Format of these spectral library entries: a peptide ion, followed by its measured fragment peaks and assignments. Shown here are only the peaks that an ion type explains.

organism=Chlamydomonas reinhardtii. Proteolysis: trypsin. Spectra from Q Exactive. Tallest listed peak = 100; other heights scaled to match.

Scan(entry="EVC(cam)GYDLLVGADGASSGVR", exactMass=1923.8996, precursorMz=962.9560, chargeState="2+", ions=[(221.093,5,"int(GY)"),(371.135,4,"b3-H2O"),(446.175,6,"b4"),(505.271,8,"y5"),(591.228,7,"b5-H2O"),(609.228,20,"b5"),(633.338,5,"y7"),(724.262,9,"b6"),(731.867,6,"y15-NH3^2"),(748.357,12,"y8"),(819.346,4,"b7-H2O"),(819.394,5,"y9"),(837.349,9,"b7"),(840.396,7,"y17-NH3^2"),(876.413,100,"y10"),(922.436,13,"a8"),(950.429,6,"b8"),(958.476,5,"y11-NH3"),(975.490,60,"y11"),(1031.475,9,"b9-H2O"),(1088.574,25,"y12"),(1316.706,11,"y14"),(1536.766,5,"y16"),(1537.765,6,"y16 iso1")])
Est. probability: 0.99

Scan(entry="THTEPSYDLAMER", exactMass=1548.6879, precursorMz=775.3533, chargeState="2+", ions=[(340.161,29,"b3"),(451.196,31,"b4-H2O"),(469.197,11,"b4"),(576.269,7,"int(PSYDL)"),(619.313,8,"y5"),(715.823,19,"y12-H2O^2"),(724.833,23,"y12^2"),(984.453,4,"y8"),(1081.505,100,"y9"),(1210.544,9,"y10"),(1311.601,12,"y11")])
Est. probability: 0.99